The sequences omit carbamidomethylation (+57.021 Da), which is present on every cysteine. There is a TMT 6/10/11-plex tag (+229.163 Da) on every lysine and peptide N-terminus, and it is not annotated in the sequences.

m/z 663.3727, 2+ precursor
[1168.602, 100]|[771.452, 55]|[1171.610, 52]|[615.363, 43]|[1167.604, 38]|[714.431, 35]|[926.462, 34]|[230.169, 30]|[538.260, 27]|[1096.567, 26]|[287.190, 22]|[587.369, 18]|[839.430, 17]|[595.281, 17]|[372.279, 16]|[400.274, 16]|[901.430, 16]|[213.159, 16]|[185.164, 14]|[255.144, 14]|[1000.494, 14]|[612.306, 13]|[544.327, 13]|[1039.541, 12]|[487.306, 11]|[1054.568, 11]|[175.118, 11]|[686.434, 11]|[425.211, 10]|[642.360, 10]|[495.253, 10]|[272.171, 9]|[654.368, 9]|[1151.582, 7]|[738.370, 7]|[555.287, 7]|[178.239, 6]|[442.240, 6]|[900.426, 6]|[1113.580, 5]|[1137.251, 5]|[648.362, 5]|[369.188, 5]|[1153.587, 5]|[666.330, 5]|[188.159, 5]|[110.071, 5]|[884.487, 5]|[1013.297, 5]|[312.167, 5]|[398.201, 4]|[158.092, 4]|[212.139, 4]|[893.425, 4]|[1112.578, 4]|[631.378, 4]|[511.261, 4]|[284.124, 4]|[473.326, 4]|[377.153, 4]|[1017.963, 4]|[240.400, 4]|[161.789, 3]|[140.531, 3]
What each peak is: y1-NH3 158.092, y1 175.118, tag ion 230.169, y2-NH3 255.144, y2 272.171, int(GP(ox)P(ox)) 284.124, b1 287.190, y3-NH3 312.167, a2 372.279, b2 400.274, y4-NH3 425.211, y4 442.240, b3 487.306, y5-NH3 538.260, b4 544.327, y5 555.287, a5 587.369, y6-NH3 595.281, y6 612.306, b5 615.363, precursor-H2O++ 654.368, a6 686.434, b6 714.431, b7 771.452, y9 839.430, y10 926.462, y11 1039.541, b10 1054.568
Candidates, best first:
  GISGAVGP(ox)P(ox)GPR (0.75)
Neutral mass: 1324.731 Da

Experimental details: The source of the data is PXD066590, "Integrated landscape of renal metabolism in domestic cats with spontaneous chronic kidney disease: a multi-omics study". Organism of origin: Felis catus. The sample: material: kidney medulla. Peptides were generated by digestion with trypsin. The instrument was Orbitrap Fusion Lumos.